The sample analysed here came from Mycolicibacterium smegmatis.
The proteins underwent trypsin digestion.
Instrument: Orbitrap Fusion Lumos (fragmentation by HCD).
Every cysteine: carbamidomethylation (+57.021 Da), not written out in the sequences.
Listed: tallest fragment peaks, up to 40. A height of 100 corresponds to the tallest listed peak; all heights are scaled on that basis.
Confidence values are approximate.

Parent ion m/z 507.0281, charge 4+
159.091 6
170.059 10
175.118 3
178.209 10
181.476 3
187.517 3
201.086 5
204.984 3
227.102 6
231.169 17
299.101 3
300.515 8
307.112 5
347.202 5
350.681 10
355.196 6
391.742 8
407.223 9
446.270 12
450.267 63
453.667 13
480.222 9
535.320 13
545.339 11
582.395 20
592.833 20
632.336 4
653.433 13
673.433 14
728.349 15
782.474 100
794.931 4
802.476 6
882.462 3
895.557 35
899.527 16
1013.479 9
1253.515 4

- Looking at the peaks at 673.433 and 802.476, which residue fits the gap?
  The distance between the peaks is 129.043, which fits the residue mass of glutamate (E), 129.043.

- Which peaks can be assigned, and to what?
  175.118 y1
347.202 y3
446.270 y4
545.339 y5
673.433 y6
802.476 y7
899.527 y8
450.267 y8^2
300.515 y8^3
535.320 y10^2
592.833 y11^2
794.931 y15^2
728.349 b6
1013.479 b9
227.102 int. PE
355.196 int. PEK
159.091 Imm-W

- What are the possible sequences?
  LWHSGFLDGLPEKVVTAR
Certainty: 0.99
Probably co-isolated: KAGILVAEIV/2 at m/z 506.82, with y2 231.169, b6 582.395, b7 653.433, b8 782.474, b9 895.557